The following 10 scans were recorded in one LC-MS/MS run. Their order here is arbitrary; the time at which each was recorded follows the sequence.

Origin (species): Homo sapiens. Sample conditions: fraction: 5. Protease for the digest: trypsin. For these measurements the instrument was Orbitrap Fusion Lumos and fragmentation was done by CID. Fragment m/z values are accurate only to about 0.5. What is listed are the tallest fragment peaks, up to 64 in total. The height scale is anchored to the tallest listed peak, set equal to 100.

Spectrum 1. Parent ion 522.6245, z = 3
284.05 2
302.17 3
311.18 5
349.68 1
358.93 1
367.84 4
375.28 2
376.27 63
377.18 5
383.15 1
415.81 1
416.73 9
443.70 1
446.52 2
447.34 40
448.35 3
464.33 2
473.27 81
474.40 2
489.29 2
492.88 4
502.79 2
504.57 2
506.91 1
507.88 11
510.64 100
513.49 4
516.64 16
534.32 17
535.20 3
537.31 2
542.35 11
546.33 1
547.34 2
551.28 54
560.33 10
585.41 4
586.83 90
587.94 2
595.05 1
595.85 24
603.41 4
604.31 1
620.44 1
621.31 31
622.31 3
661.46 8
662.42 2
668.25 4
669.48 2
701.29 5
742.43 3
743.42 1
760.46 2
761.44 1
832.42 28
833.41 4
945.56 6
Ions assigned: 311.18 = y4(2+), 367.84 = y5(2+), 376.27 = y1, 377.18 = y1 iso1, 416.73 = b6(2+), 447.34 = y2, 448.35 = y2 iso1, 473.27 = b7(2+), 507.88 = b8-H2O(2+), 534.32 = y3, 535.20 = y3 iso1, 551.28 = b9-H2O(2+), 560.33 = b9(2+), 586.83 = b10-H2O(2+), 595.85 = b10(2+), 603.41 = y4-H2O, 604.31 = y4-H2O iso1, 621.31 = y4, 622.31 = y4 iso1, 701.29 = b5, 832.42 = b6, 833.41 = b6 iso1, 945.56 = b7
Best candidate: [TMT6plex]-GDIDAMISSAK[TMT6plex]
P(correct): 0.99
Lower-ranked matches: none close
Elution time: 84.6 minutes

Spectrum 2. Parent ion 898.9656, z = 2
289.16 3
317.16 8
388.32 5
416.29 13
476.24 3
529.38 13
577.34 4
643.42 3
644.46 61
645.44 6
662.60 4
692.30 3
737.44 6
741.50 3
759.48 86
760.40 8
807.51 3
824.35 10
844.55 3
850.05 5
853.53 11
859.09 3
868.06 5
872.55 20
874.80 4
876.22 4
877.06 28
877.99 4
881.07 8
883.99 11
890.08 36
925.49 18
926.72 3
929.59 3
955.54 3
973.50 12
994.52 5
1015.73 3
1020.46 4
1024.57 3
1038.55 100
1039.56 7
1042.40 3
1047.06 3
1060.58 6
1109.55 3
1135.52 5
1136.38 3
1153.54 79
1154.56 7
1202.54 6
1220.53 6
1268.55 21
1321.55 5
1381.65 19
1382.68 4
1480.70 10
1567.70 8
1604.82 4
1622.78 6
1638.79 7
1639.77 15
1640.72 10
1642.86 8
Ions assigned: 289.16 = a1, 317.16 = b1, 388.32 = a2, 416.29 = b2, 476.24 = y4, 529.38 = b3, 577.34 = y5, 644.46 = b4, 645.44 = b4 iso1, 737.44 = y6, 741.50 = b5-H2O, 759.48 = b5, 760.40 = b5 iso1, 824.35 = y7, 844.55 = a6, 872.55 = b6, 890.08 = precursor-H2O(2+), 925.49 = y8, 955.54 = b7-H2O, 973.50 = b7, 1020.46 = y9-H2O, 1038.55 = y9, 1039.56 = y9 iso1, 1060.58 = b8, 1135.52 = y10-H2O, 1136.38 = y10-H2O iso1, 1153.54 = y10, 1154.56 = y10 iso1, 1202.54 = b9-H2O, 1220.53 = b9, 1268.55 = y11, 1321.55 = b10, 1381.65 = y12, 1382.68 = y12 iso1, 1480.70 = y13, 1604.82 = b13-H2O, 1622.78 = b13
Best candidate: [TMT6plex]-SVLDDLTSC[Carbamidomethyl]TTSLR
P(correct): 0.99
Lower-ranked matches: none close
Elution time: 96.3 minutes

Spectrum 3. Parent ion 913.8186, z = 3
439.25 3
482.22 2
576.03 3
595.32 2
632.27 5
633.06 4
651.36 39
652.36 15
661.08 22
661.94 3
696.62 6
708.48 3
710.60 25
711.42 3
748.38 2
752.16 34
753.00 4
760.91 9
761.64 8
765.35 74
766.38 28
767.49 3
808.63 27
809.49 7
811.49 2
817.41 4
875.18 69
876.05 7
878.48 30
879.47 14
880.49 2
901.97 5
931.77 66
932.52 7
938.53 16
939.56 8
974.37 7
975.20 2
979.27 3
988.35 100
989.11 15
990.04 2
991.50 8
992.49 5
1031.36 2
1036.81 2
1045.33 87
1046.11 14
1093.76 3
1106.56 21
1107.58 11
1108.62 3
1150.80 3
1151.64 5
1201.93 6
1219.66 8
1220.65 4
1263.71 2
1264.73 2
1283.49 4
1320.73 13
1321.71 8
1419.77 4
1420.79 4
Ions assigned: 439.25 = y3, 482.22 = b2, 595.32 = b3, 651.36 = y5, 652.36 = y5 iso1, 661.08 = y11(2+) or b10(2+), 708.48 = b4, 710.60 = b11(2+) or y12(2+), 752.16 = b12-H2O(2+), 760.91 = b12(2+), 765.35 = y6, 766.38 = y6 iso1, 808.63 = b13-H2O(2+), 817.41 = b13(2+), 875.18 = b14(2+), 878.48 = y7, 879.47 = y7 iso1, 931.77 = b15(2+), 938.53 = b6, 939.56 = b6 iso1, 988.35 = b16(2+), 991.50 = y8, 992.49 = y8 iso1, 1045.33 = b17(2+), 1093.76 = b18(2+), 1106.56 = y9, 1107.58 = y9 iso1, 1219.66 = y10, 1220.65 = y10 iso1, 1263.71 = b9, 1264.73 = b9 iso1, 1320.73 = y11 or b10
Best candidate: [TMT6plex]-HDLLTEPDLGVTIDLINPDTYR
P(correct): 0.99
Lower-ranked matches: none close
Elution time: 134.2 minutes

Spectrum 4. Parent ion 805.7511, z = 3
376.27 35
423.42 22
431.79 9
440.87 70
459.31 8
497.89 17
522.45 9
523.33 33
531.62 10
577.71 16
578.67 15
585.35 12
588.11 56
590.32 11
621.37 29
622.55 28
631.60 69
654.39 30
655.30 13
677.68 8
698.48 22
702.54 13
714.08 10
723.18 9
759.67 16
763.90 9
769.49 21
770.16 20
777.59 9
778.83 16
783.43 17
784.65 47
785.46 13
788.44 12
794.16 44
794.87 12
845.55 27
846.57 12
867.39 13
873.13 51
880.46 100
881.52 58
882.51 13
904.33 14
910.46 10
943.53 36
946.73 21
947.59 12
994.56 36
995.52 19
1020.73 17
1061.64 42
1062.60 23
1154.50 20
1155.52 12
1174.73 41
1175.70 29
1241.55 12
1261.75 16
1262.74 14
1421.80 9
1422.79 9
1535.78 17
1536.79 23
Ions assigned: 376.27 = y1, 440.87 = y5(2+), 497.89 = y6(2+), 523.33 = y2, 585.35 = b3, 588.11 = b8(2+), 621.37 = y8(2+), 631.60 = b9(2+), 654.39 = y3, 655.30 = y3 iso1, 698.48 = b4, 702.54 = b10-H2O(2+), 759.67 = b11-H2O(2+), 783.43 = y4, 845.55 = b5, 846.57 = b5 iso1, 880.46 = y5, 946.73 = b6 or b14(2+), 994.56 = y6, 995.52 = y6 iso1, 1020.73 = b15(2+), 1061.64 = b7, 1062.60 = b7 iso1, 1154.50 = y7, 1155.52 = y7 iso1, 1174.73 = b8, 1175.70 = b8 iso1, 1241.55 = y8, 1261.75 = b9, 1262.74 = b9 iso1, 1421.80 = b10, 1422.79 = b10 iso1, 1535.78 = b11
Best candidate: [TMT6plex]-LLELFTDLSC[Carbamidomethyl]NPEMM[Oxidation]K[TMT6plex]
P(correct): 0.95
Lower-ranked matches: none close
Elution time: 156.0 minutes

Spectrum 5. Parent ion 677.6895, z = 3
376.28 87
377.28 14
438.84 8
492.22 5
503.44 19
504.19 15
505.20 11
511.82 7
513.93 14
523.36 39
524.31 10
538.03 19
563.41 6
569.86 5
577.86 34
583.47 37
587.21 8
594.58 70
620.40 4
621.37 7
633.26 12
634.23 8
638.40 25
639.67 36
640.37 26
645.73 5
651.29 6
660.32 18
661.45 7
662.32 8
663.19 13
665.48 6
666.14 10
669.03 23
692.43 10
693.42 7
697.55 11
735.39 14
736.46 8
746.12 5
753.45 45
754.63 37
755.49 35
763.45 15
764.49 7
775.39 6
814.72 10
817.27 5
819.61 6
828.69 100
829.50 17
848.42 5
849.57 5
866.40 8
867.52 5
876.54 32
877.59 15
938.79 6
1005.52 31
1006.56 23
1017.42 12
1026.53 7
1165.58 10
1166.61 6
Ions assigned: 376.28 = y1, 377.28 = y1 iso1, 438.84 = b6(2+), 492.22 = b2, 503.44 = b7(2+), 513.93 = y6(2+), 523.36 = y2, 524.31 = y2 iso1, 563.41 = b3, 583.47 = b8(2+), 620.40 = y3-H2O, 621.37 = y3-NH3, 638.40 = y3, 639.67 = b9(2+), 692.43 = b4, 697.55 = b10(2+), 753.45 = y4, 763.45 = b5, 764.49 = b5 iso1, 828.69 = b12(2+), 848.42 = y5-H2O, 849.57 = y5-NH3, 866.40 = y5, 867.52 = y5 iso1, 876.54 = b6, 877.59 = b6 iso1, 1005.52 = b7, 1006.56 = b7 iso1, 1026.53 = y6, 1165.58 = b8, 1166.61 = b8 iso1
Best candidate: [TMT6plex]-YVAEALEC[Carbamidomethyl]LDDFK[TMT6plex]
P(correct): 0.99
Lower-ranked matches: none close
Elution time: 136.3 minutes

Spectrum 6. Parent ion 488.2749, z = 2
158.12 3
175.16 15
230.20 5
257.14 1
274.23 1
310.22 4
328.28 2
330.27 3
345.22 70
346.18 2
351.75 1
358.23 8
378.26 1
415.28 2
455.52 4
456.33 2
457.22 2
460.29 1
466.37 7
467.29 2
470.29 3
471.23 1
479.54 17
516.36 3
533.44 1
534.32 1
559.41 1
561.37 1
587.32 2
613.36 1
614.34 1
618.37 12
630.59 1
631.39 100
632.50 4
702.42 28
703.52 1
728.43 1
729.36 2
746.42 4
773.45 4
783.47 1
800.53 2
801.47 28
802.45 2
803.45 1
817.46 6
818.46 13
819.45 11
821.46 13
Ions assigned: 158.12 = y1-NH3, 175.16 = y1, 330.27 = a1, 345.22 = y3, 358.23 = b1, 479.54 = precursor-H2O(2+), 516.36 = b3, 618.37 = y6, 631.39 = b4, 632.50 = b4 iso1, 702.42 = b5, 703.52 = b5 iso1, 773.45 = a6, 801.47 = b6, 802.45 = b6 iso1
Best candidate: [TMT6plex]-QGTDAVR
P(correct): 0.99
Lower-ranked matches: none close
Elution time: 12.0 minutes

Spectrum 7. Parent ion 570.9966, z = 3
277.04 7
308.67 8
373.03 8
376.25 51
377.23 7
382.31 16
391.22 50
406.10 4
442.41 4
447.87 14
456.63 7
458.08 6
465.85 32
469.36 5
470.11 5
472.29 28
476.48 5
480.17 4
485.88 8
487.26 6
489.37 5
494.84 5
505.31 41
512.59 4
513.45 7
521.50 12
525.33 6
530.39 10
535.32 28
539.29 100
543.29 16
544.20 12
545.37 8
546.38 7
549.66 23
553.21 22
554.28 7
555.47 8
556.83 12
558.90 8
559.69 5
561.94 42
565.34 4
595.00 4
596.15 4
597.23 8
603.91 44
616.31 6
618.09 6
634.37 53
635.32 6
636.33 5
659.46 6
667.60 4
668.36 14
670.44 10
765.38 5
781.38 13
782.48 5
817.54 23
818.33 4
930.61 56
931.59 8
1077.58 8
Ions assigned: 376.25 = y1, 377.23 = y1 iso1, 391.22 = y4(2+), 442.41 = b2, 447.87 = y5(2+), 465.85 = b6(2+), 505.31 = y2, 521.50 = y6(2+), 530.39 = b7-H2O(2+), 539.29 = b7(2+), 555.47 = b3, 603.91 = b8(2+), 616.31 = y3-H2O, 634.37 = y3, 668.36 = b9(2+), 670.44 = b4, 781.38 = y4, 782.48 = y4 iso1, 817.54 = b5, 930.61 = b6, 931.59 = b6 iso1, 1077.58 = b7
Best candidate: [TMT6plex]-VLLDFLM[Oxidation]EEK[TMT6plex]
P(correct): 0.99
Lower-ranked matches: none close
Elution time: 140.1 minutes

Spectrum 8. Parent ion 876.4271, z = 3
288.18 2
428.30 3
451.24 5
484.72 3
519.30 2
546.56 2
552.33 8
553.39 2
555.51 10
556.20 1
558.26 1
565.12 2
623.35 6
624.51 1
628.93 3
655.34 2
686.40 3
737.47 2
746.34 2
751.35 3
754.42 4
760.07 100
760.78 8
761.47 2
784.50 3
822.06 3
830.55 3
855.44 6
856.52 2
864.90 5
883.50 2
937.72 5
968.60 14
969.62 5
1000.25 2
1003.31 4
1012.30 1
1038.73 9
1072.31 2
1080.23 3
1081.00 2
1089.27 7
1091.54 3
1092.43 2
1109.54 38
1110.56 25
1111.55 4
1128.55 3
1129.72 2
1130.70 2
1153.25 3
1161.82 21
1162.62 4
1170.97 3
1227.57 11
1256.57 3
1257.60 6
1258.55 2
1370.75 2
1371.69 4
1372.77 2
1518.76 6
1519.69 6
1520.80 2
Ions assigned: 288.18 = y2, 451.24 = y3, 552.33 = y4, 553.39 = y4 iso1, 555.51 = y9(2+), 623.35 = y5, 624.51 = y5 iso1, 628.93 = y10(2+), 655.34 = b4, 754.42 = y6, 760.07 = b11(2+), 784.50 = b5, 830.55 = y13(2+), 855.44 = b6, 856.52 = b6 iso1, 968.60 = b7, 969.62 = b7 iso1, 1038.73 = b16(2+), 1089.27 = b17(2+), 1091.54 = y9-H2O, 1092.43 = y9-H2O iso1, 1109.54 = y9, 1128.55 = b8, 1129.72 = b8 iso1, 1161.82 = b18-H2O(2+), 1227.57 = b19(2+), 1256.57 = y10, 1257.60 = b9, 1258.55 = b9 iso1, 1370.75 = y11, 1371.69 = b10, 1372.77 = b10 iso1, 1518.76 = b11, 1519.69 = b11 iso1
Best candidate: [TMT6plex]-NTPIEALC[Carbamidomethyl]ENFPEEMATYLR
P(correct): 0.99
Lower-ranked matches: none close
Elution time: 144.9 minutes

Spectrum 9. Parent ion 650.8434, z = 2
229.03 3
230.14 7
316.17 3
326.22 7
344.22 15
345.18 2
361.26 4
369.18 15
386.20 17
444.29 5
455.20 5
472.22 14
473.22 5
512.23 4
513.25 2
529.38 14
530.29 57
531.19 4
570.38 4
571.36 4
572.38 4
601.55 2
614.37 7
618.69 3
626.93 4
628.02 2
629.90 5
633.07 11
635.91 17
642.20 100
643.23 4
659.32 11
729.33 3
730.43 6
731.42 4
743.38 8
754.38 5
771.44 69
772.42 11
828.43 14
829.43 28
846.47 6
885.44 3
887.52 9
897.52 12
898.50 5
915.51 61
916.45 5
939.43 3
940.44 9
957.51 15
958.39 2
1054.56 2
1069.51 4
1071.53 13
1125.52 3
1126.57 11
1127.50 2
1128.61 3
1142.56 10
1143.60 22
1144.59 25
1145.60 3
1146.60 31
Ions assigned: 316.17 = a1, 344.22 = b1, 369.18 = y4-NH3, 386.20 = y4, 444.29 = a2, 472.22 = b2, 529.38 = b3, 530.29 = y6, 531.19 = y6 iso1, 614.37 = a4, 642.20 = precursor-H2O(2+), 659.32 = y7, 771.44 = b5, 772.42 = y8, 828.43 = b6, 829.43 = y9, 887.52 = a7, 897.52 = b7-H2O, 915.51 = b7, 916.45 = b7 iso1, 939.43 = y10-H2O, 940.44 = y10-NH3, 957.51 = y10, 958.39 = y10 iso1, 1069.51 = b9, 1126.57 = b10, 1127.50 = b10 iso1
Best candidate: [TMT6plex]-NQGIEGSPGGR
P(correct): 0.99
Lower-ranked matches: none close
Elution time: 17.8 minutes

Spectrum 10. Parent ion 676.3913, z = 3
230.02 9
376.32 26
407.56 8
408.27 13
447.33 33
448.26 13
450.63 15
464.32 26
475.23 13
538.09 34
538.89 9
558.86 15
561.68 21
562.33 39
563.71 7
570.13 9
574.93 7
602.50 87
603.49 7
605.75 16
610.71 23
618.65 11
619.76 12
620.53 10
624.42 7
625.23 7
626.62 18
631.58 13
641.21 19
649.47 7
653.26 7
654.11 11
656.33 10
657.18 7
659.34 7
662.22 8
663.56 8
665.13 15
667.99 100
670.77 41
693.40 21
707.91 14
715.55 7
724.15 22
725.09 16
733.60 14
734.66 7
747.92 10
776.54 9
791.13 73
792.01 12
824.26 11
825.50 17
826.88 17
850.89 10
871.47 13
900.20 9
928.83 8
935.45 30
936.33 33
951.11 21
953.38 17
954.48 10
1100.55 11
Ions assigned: 376.32 = y1, 447.33 = y2, 448.26 = y2 iso1, 464.32 = b4(2+), 538.09 = b5(2+), 562.33 = y3, 602.50 = b6(2+), 667.99 = b7(2+), 670.77 = precursor-H2O(3+), 693.40 = y4, 733.60 = b8(2+), 791.13 = b9(2+), 935.45 = y6-H2O, 953.38 = y6, 954.48 = y6 iso1, 1100.55 = y7
Best candidate: [TMT6plex]-K[TMT6plex]VQIFEMMDAK[TMT6plex]
P(correct): 0.99
Lower-ranked matches: none close
Elution time: 104.5 minutes